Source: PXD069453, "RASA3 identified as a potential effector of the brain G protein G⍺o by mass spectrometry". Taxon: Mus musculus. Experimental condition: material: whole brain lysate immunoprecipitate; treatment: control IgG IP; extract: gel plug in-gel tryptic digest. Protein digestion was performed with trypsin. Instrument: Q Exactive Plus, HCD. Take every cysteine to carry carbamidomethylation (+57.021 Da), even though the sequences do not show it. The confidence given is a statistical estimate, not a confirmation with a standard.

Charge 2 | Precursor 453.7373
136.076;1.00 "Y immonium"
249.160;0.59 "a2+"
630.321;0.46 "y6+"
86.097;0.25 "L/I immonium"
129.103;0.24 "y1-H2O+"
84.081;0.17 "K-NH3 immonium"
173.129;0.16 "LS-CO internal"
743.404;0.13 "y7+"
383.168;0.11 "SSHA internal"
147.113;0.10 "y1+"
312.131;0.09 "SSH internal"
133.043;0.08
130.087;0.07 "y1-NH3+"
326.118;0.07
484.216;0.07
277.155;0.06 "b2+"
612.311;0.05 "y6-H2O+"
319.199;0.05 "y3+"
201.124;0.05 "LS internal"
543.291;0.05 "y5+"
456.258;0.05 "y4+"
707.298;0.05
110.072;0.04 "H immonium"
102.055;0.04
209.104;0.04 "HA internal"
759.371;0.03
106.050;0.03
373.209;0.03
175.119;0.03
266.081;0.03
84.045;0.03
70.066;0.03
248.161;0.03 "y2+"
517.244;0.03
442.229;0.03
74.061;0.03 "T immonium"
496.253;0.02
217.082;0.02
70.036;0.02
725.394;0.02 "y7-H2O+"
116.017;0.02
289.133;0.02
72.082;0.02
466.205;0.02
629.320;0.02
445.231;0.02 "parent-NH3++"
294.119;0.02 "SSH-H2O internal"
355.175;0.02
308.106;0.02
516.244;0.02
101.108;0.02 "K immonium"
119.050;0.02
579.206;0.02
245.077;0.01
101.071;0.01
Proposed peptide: YLSSHATK, secure, 99%
PTMs: none
Molecular formula: C40H63N11O13
Precursor mass error: -0.7 ppm
Order not shown by the fragments: none